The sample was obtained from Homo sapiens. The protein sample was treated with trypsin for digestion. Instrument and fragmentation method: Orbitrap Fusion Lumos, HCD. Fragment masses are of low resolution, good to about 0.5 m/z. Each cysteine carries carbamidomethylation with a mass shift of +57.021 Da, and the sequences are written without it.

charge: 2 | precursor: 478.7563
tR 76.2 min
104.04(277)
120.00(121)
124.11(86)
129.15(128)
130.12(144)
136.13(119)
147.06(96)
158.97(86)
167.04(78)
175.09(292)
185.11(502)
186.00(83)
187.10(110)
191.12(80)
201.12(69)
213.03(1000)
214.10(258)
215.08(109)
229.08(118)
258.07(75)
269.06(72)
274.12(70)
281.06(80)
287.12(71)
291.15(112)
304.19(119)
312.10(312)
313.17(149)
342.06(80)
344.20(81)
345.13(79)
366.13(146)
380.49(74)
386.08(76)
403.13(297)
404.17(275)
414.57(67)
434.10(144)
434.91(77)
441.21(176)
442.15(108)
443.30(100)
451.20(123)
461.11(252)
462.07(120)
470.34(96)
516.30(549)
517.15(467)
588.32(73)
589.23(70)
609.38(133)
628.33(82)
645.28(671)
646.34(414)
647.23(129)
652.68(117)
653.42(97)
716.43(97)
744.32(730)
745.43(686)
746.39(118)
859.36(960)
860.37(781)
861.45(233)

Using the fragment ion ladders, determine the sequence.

Precursor record: m/z 478.7563 | charge 2+ | neutral mass 955.498 Da.

With water plus a proton (19.018) as the starting point, the y ladder from the C-terminus reads:
y1 175.09: +156.07 = R
y2 304.19: +129.10 = E
y3 403.13: +98.94 = V
y4 516.30: +113.17 = L/I
y5 645.28: +128.98 = E
y6 744.32: +99.04 = V
y7 859.36: +115.04 = D
Gap from the last y ion to MH+: 97.15 = P

b series, N-terminal residue first, counted from a proton (1.007):
b2 213.03: +212.02 = perhaps D + P, or L/I + V (order unknown)
b3 312.10: +99.07 = V
b4 441.21: +129.11 = E
b6 653.42: +212.21 = perhaps D + P, or L/I + V (order unknown)
From the last b ion to the whole peptide (MH+ - H2O): 285.07 = perhaps E + R, or V + W (order unknown)

Peptide matched to the spectrum: PDVEIVER, computed mass 955.497 Da. Telling L from I takes more than these masses.

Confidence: 0.99
Interpreted peaks: y1 = 175.09, y2 = 304.19, y3 = 403.13, y4 = 516.30, y5 = 645.28, y6 = 744.32, y7 = 859.36, b2 = 213.03, b3 = 312.10, b4 = 441.21, b6 = 653.42, y2-NH3 = 287.12, y3-NH3 = 386.08, a2 = 185.11